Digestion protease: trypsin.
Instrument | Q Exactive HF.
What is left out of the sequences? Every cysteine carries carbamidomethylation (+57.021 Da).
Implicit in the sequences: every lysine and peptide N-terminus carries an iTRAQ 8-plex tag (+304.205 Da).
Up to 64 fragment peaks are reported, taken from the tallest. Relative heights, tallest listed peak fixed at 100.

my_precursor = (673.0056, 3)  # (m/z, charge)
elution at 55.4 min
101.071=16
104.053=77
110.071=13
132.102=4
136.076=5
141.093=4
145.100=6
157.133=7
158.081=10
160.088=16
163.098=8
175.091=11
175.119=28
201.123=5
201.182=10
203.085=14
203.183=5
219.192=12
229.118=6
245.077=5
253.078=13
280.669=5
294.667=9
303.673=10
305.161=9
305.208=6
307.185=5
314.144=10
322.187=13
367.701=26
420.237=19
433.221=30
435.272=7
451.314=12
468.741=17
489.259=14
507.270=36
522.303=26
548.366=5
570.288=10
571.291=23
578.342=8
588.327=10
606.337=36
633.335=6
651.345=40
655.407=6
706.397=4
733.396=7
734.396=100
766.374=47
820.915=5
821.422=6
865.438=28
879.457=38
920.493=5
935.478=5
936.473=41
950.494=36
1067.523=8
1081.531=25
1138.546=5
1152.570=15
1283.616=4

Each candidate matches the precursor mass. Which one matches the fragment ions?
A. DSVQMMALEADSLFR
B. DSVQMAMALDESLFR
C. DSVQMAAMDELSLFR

Best fit: B

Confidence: 99%
Fragment ions: 101.071 = immonium Q | 104.053 = immonium M | 175.091 = int(MA-CO) | 175.119 = y1 | 201.123 = int(SL) | 203.085 = int(MA) | 229.118 = int(LD) | 245.077 = int(DE) | 305.161 = y2-NH3 | 322.187 = y2 | 420.237 = b1 | 435.272 = y3 | 489.259 = b2-H2O | 507.270 = b2 | 522.303 = y4 | 578.342 = a3 | 588.327 = b3-H2O | 606.337 = b3 | 633.335 = y5-H2O | 651.345 = y5 | 734.396 = b4 | 766.374 = y6 | 865.438 = b5 | 879.457 = y7 | 936.473 = b6 | 950.494 = y8 | 1067.523 = b7 | 1081.531 = y9 | 1138.546 = b8 | 1152.570 = y10 | 1283.616 = y11